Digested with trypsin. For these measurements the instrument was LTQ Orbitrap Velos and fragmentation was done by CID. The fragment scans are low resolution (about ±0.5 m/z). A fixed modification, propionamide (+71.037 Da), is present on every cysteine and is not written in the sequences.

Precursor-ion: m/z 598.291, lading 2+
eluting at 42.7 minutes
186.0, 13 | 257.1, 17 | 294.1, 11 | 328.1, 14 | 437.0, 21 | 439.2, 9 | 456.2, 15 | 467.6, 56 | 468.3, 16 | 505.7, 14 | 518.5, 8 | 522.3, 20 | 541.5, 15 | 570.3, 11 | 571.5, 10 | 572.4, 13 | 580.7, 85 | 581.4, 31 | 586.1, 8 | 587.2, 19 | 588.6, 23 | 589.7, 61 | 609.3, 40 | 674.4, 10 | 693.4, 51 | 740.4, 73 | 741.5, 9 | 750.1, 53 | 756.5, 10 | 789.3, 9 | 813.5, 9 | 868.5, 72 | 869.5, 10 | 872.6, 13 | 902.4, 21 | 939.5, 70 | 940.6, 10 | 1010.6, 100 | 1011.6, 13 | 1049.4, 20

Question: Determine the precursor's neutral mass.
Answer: Take the m/z, subtract 1.00728, multiply what remains by 2, and you get 1194.567 Da.

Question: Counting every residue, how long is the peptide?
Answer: The peptide has 11 residues.

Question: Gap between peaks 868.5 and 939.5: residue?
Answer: The interval measures 71.0 and matches alanine (A), residue mass 71.0.

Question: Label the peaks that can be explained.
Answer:
ion	m/z
y2 +FK	294.1
y4 +DI	522.3
y5 +S	609.3
y6 +M	740.4
y7 +Q	868.5
y8 +A	939.5
y9 +A	1010.6
y9++	505.7
b2 +GQ	186.0
b3 +A	257.1
b4 +A	328.1
b5 +Q	456.2
b6 +M	587.2
b7 +S	674.4
b8 +D	789.3
b9 +I	902.4
b10 +F	1049.4
b5-NH3	439.2
parent-H2O++	589.7
y6 M+1	741.5
y7 M+1	869.5
y8 M+1	940.6
y9 M+1	1011.6

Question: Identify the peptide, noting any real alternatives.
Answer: GQAAQMSDIFK (confidence 0.99)

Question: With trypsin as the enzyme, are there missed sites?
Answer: Zero missed sites.

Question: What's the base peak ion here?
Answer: m/z 1010.6: y9, the last 9 residues (AAQMSDIFK), charge 1+.